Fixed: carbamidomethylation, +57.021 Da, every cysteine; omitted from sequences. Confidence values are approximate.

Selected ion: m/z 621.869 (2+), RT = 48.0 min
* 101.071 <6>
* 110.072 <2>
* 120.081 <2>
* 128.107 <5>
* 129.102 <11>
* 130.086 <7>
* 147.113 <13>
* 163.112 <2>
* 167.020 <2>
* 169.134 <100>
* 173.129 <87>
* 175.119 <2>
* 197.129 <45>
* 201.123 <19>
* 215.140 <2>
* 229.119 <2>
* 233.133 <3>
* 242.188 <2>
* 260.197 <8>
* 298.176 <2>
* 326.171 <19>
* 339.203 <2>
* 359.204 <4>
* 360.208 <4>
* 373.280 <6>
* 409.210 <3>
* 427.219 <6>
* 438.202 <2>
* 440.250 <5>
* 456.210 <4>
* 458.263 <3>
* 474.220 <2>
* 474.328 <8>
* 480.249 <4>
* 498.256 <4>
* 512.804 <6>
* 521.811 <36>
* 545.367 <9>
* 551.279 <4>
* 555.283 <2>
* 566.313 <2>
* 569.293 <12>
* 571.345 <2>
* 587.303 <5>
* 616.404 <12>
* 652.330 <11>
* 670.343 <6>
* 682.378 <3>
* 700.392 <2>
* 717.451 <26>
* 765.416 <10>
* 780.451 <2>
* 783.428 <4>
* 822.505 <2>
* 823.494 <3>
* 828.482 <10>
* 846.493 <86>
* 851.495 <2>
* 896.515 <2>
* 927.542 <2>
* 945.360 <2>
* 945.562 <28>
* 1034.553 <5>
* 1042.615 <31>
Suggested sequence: TVPVETAATLLK
Posterior probability: 99%
Other candidates: -
Theoretical neutral mass: 1241.7231 Da
Backbone bonds with an ion: 11 of 11
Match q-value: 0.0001
Ions assigned: 147.113 -> y(1); 260.197 -> y(2); 373.280 -> y(3); 474.328 -> y(4); 545.367 -> y(5); 616.404 -> y(6); 717.451 -> y(7); 846.493 -> y(8); 945.562 -> y(9); 1042.615 -> y(10); 521.811 -> y(10)^2; 571.345 -> y(11)^2; 201.123 -> b(2); 298.176 -> b(3); 129.102 -> y(1)-H2O; 130.086 -> y(1)-NH3; 242.188 -> y(2)-H2O; 828.482 -> y(8)-H2O; 512.804 -> y(10)-H2O^2; 173.129 -> a(2); 169.134 -> int. VP-CO; 197.129 -> int. VP; 215.140 -> int. TL; 229.119 -> int. VE; 326.171 -> int. PVE; 427.219 -> int. PVET; 498.256 -> int. PVETA; 569.293 -> int. PVETAA

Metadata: For digestion, trypsin was used. Instrument and fragmentation method: Q Exactive, HCD.